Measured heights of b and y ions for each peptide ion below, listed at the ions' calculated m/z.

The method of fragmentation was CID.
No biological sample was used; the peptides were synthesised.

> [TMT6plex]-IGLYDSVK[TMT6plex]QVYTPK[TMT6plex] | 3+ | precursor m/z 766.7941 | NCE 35
343.254, 0.160 = b1
376.276, 0.200 = y1
400.276, 0.120 = b2
418.758, 0.010 = y5 2+
473.328, 0.970 = y2
513.360, 0.180 = b3
574.376, 0.260 = y3
661.416, 0.320 = y7 2+
667.908, 0.470 = b8 2+
676.423, 0.180 = b4
710.950, 0.100 = y8 2+
731.937, 0.770 = b9 2+
737.440, 0.560 = y4
754.466, 0.640 = y9 2+
781.471, 0.810 = b10 2+
791.450, 1.000 = b5
811.980, 0.100 = y10 2+
836.508, 0.200 = y5
863.003, 0.370 = b11 2+
878.482, 0.080 = b6
893.511, 0.150 = y11 2+
913.527, 0.650 = b12 2+
950.053, 0.120 = y12 2+
962.053, 0.020 = b13 2+
964.567, 0.170 = y6
977.551, 0.120 = b7
978.564, 0.500 = y13 2+
1321.824, 0.030 = y7
1334.808, 0.020 = b8
1462.867, 0.010 = b9
1561.935, 0.030 = b10
1724.999, 0.020 = b11
1826.046, 0.030 = b12

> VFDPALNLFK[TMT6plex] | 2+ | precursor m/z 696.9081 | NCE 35
247.144, 0.070 = b2
362.171, 0.120 = b3
376.276, 0.440 = y1
432.281, 0.040 = y5 2+
467.800, 0.010 = y6 2+
516.326, 1.000 = y7 2+
523.344, 0.970 = y2
530.261, 0.070 = b5
573.840, 0.470 = y8 2+
636.428, 0.370 = y3
643.345, 0.380 = b6
647.374, 0.020 = y9 2+
750.471, 0.810 = y4
757.388, 0.170 = b7
863.555, 0.130 = y5
870.472, 0.620 = b8
1017.540, 0.210 = b9
1031.645, 0.340 = y7
1146.672, 0.130 = y8

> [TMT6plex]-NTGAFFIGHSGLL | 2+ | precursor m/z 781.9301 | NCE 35
344.213, 0.020 = b1
389.239, 0.010 = y4
445.261, 0.010 = b2
526.298, 0.060 = y5
573.319, 0.150 = b4
583.320, 0.140 = y6
587.814, 0.240 = b9 2+
631.330, 0.380 = b10 2+
659.841, 0.410 = b11 2+
696.404, 0.070 = y7
716.383, 1.000 = b12 2+
720.388, 0.110 = b5
843.472, 0.040 = y8
867.456, 0.220 = b6
980.540, 0.320 = b7
990.541, 0.020 = y9
1037.562, 0.280 = b8
1118.599, 0.010 = y11
1174.621, 0.050 = b9
1219.647, 0.020 = y12

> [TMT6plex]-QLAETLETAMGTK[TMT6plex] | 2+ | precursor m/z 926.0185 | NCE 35
358.229, 0.590 = b1
376.276, 0.660 = y1
471.313, 0.540 = b2
477.323, 0.170 = y2
483.760, 0.020 = y7 2+
534.345, 0.870 = y3
542.350, 0.620 = b3
655.347, 0.030 = y10 2+
665.385, 0.700 = y4
671.393, 0.930 = b4
690.866, 0.060 = y11 2+
736.422, 0.610 = y5
747.408, 0.180 = y12 2+
772.440, 0.590 = b5
837.470, 1.000 = y6
885.524, 0.630 = b6
966.513, 0.670 = y7
1014.567, 0.820 = b7
1079.597, 0.550 = y8
1115.615, 0.490 = b8
1180.645, 0.970 = y9
1186.652, 0.490 = b9
1309.687, 0.740 = y10
1317.692, 0.400 = b10
1374.714, 0.230 = b11
1380.724, 0.790 = y11
1475.761, 0.230 = b12
1493.808, 0.650 = y12

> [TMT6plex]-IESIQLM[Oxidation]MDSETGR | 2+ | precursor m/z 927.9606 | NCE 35
472.297, 0.333 = b2
549.263, 1.000 = y5
672.413, 0.167 = b4
800.472, 0.333 = b5
913.556, 0.167 = b6
1306.658, 0.500 = b9
1383.624, 0.167 = y12

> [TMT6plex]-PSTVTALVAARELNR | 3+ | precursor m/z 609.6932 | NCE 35
175.119, 0.030 = y1
289.162, 0.020 = y2
344.198, 0.010 = y5 2+
379.717, 0.020 = y6 2+
402.246, 0.130 = y3
414.255, 0.020 = b2
415.236, 0.030 = y7 2+
464.770, 0.020 = y8 2+
515.303, 0.100 = b3
521.312, 0.020 = y9 2+
531.289, 0.100 = y4
556.830, 0.030 = y10 2+
614.371, 0.050 = b4
648.896, 0.120 = b11 2+
656.888, 0.040 = y12 2+
707.412, 0.080 = y13 2+
713.417, 0.340 = b12 2+
715.419, 0.080 = b5
750.928, 0.120 = y14 2+
758.427, 0.020 = y6
769.959, 0.200 = b13 2+
786.456, 0.350 = b6
826.980, 1.000 = b14 2+
829.464, 0.070 = y7
899.540, 0.220 = b7
928.532, 0.020 = y8
998.608, 0.040 = b8
1069.646, 0.020 = b9

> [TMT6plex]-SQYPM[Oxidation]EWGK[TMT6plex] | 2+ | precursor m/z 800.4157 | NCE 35
317.202, 0.130 = b1
376.276, 0.100 = y1
433.297, 0.210 = y2
445.261, 0.410 = b2
496.757, 0.030 = y6 2+
608.324, 1.000 = b3
619.377, 0.600 = y3
705.377, 0.030 = b4
748.419, 0.100 = y4
852.412, 0.030 = b5
895.455, 0.040 = y5
981.455, 0.230 = b6
992.507, 0.660 = y6
1155.571, 0.180 = y7
1167.534, 0.080 = b7
1224.556, 0.050 = b8
1283.629, 0.050 = y8

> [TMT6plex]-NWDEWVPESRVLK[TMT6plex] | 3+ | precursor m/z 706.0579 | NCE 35
344.213, 0.060 = b1
372.768, 0.020 = y4 2+
376.276, 0.150 = y1
416.284, 0.940 = y5 2+
480.806, 0.010 = y6 2+
489.360, 0.150 = y2
529.332, 0.250 = y7 2+
530.292, 0.090 = b2
578.866, 0.080 = y8 2+
588.428, 0.180 = y3
645.319, 0.730 = b3
671.906, 0.560 = y9 2+
736.427, 1.000 = y10 2+
744.529, 0.030 = y4
764.873, 0.100 = b10 2+
774.362, 0.270 = b4
793.941, 0.160 = y11 2+
814.407, 0.100 = b11 2+
831.561, 0.030 = y5
870.949, 0.100 = b12 2+
886.980, 0.220 = y12 2+
960.604, 0.240 = y6
1057.657, 0.190 = y7
1059.510, 0.290 = b6
1156.562, 0.020 = b7
1285.605, 0.140 = b8
1342.804, 0.010 = y9

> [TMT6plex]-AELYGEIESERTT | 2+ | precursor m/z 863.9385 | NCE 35
301.207, 0.151 = b1
377.214, 0.170 = y3
430.250, 0.698 = b2
506.257, 0.038 = y4
543.334, 0.509 = b3
593.289, 0.547 = y5
706.397, 0.490 = b4
722.332, 0.132 = y6
753.885, 1.000 = b11 2+
763.419, 0.453 = b5
804.409, 0.453 = b12 2+
835.416, 0.547 = y7
892.461, 0.849 = b6
964.458, 0.076 = y8
1005.545, 0.358 = b7
1021.480, 0.528 = y9
1134.588, 0.679 = b8
1184.543, 0.434 = y10
1221.620, 0.094 = b9
1297.627, 0.340 = y11
1350.663, 0.208 = b10
1426.670, 0.170 = y12

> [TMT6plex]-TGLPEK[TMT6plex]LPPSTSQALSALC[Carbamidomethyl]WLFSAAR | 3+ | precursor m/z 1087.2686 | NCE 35
331.218, 0.030 = b1
388.239, 0.040 = b2
404.225, 0.020 = y4
501.323, 0.200 = b3
542.842, 0.220 = b6 2+
551.294, 0.070 = y5
598.376, 0.060 = b4
599.384, 0.510 = b7 2+
641.324, 0.030 = y11 2+
647.910, 0.050 = b8 2+
664.378, 0.090 = y6
696.437, 0.020 = b9 2+
697.866, 0.050 = y12 2+
727.419, 0.110 = b5
733.385, 0.010 = y13 2+
739.953, 0.060 = b10 2+
790.477, 0.090 = b11 2+
797.414, 0.010 = y14 2+
833.993, 0.040 = b12 2+
840.930, 0.020 = y15 2+
850.457, 0.130 = y7
898.022, 0.250 = b13 2+
933.540, 0.500 = b14 2+
934.970, 0.050 = y17 2+
983.496, 0.070 = y18 2+
990.083, 0.530 = b15 2+
1010.488, 0.290 = y8
1032.023, 1.000 = y19 2+
1033.599, 0.320 = b16 2+
1069.117, 0.240 = b17 2+
1123.572, 0.260 = y9
1125.659, 0.200 = b18 2+
1194.609, 0.210 = y10
1197.761, 0.600 = b7
1205.674, 0.180 = b19 2+
1267.194, 0.130 = y21 2+
1281.641, 0.380 = y11
1294.813, 0.030 = b8
1298.714, 0.120 = b20 2+
1331.715, 0.040 = y22 2+
1355.256, 0.080 = b21 2+
1380.241, 0.670 = y23 2+
1391.866, 0.010 = b9
1394.725, 0.250 = y12
1428.790, 0.110 = b22 2+
1436.783, 0.020 = y24 2+
1465.762, 0.350 = y13
1472.306, 0.050 = b23 2+
1478.898, 0.030 = b10
1507.825, 0.030 = b24 2+
1543.344, 0.120 = b25 2+
1579.946, 0.020 = b11
1593.821, 0.060 = y14
1666.978, 0.010 = b12
1680.853, 0.100 = y15
1781.900, 0.040 = y16
1866.074, 0.010 = b14
1868.932, 0.010 = y17
1965.985, 0.060 = y18

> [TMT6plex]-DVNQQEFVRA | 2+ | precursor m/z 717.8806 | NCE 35
246.156, 0.030 = y2
345.197, 0.500 = b1
444.266, 0.220 = b2
492.293, 0.420 = y4
545.786, 0.040 = y9 2+
558.308, 0.250 = b3
621.336, 0.080 = y5
673.357, 1.000 = b9 2+
686.367, 0.320 = b4
749.394, 0.110 = y6
814.426, 0.260 = b5
877.453, 0.120 = y7
943.468, 0.770 = b6
991.496, 0.380 = y8
1090.537, 0.650 = b7
1189.605, 0.180 = b8

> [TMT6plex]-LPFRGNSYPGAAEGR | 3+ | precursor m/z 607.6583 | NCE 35
232.140, 0.210 = y2
329.169, 0.060 = y7 2+
343.254, 0.140 = b1
372.242, 0.050 = b4 2+
400.753, 0.010 = b5 2+
432.220, 0.020 = y4
440.307, 0.010 = b2
457.774, 0.020 = b6 2+
501.290, 0.060 = b7 2+
503.257, 0.020 = y5
560.279, 0.100 = y6
582.822, 0.150 = b8 2+
587.375, 0.080 = b3
617.800, 0.010 = y12 2+
631.348, 0.030 = b9 2+
657.331, 0.410 = y7
659.859, 0.130 = b10 2+
695.377, 0.290 = b11 2+
730.896, 0.410 = b12 2+
739.860, 0.670 = y14 2+
795.417, 1.000 = b13 2+
820.395, 0.060 = y8
823.928, 0.110 = b14 2+
907.427, 0.030 = y9
1001.573, 0.010 = b7
1021.470, 0.010 = y10
1078.491, 0.060 = y11
1164.636, 0.050 = b8

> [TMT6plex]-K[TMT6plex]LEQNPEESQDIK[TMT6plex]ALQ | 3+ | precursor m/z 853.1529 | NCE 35
401.273, 0.026 = y5 2+
415.281, 0.154 = b3 2+
479.310, 0.077 = b4 2+
522.816, 0.026 = y7 2+
536.332, 0.616 = b5 2+
584.858, 0.103 = b6 2+
587.428, 0.154 = b1
649.379, 0.487 = b7 2+
688.456, 0.282 = y4
700.512, 0.077 = b2
713.901, 0.641 = b8 2+
743.901, 0.077 = y11 2+
757.417, 0.385 = b9 2+
800.923, 0.051 = y12 2+
801.540, 0.410 = y5
821.446, 0.256 = b10 2+
829.555, 0.103 = b3
878.960, 1.000 = b11 2+
916.567, 0.231 = y6
935.502, 0.231 = b12 2+
957.613, 0.103 = b4
986.015, 0.051 = y15 2+
1044.625, 0.103 = y7
1071.656, 0.385 = b5
1114.130, 0.128 = b13 2+
1131.657, 0.256 = y8
1149.649, 0.128 = b14 2+
1206.191, 0.180 = b15 2+
1260.700, 0.128 = y9
1297.752, 0.026 = b7
1426.794, 0.026 = b8
1486.795, 0.128 = y11

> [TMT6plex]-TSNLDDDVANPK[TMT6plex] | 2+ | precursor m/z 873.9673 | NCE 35
331.218, 0.050 = b1
376.276, 0.150 = y1
418.250, 0.040 = b2
473.328, 1.000 = y2
532.293, 0.140 = b3
587.371, 0.190 = y3
645.377, 0.110 = b4
658.409, 0.210 = y4
757.477, 0.490 = y5
760.404, 0.620 = b5
875.431, 0.050 = b6
987.531, 0.360 = y7
990.458, 0.670 = b7
1089.526, 0.190 = b8
1102.558, 0.120 = y8
1160.563, 0.250 = b9
1215.642, 0.050 = y9
1274.606, 0.580 = b10
1329.685, 0.040 = y10
1371.659, 0.020 = b11
1416.717, 0.070 = y11